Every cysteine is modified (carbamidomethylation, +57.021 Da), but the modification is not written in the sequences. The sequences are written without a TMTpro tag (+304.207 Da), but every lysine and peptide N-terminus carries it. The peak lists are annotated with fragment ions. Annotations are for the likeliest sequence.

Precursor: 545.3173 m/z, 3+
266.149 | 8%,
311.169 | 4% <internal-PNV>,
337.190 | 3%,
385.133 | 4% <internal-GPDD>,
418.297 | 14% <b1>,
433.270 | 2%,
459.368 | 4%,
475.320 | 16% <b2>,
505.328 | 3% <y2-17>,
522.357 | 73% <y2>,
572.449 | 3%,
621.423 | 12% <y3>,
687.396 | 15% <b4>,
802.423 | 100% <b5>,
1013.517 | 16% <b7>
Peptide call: LGPDDPNVAK - 99%
Mods: only the fixed ones
Mass error: -1.9 ppm
Share of listed intensity explained: 92%
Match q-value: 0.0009
Precursor neutral mass: 1632.930 Da
Order not fixed by the main ion series: P3-D4, P6-N7, A9-K10

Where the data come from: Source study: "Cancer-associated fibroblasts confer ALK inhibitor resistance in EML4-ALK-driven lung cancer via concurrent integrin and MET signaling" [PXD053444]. Organism: Homo sapiens. Enzyme: trypsin. Instrument used: Q Exactive.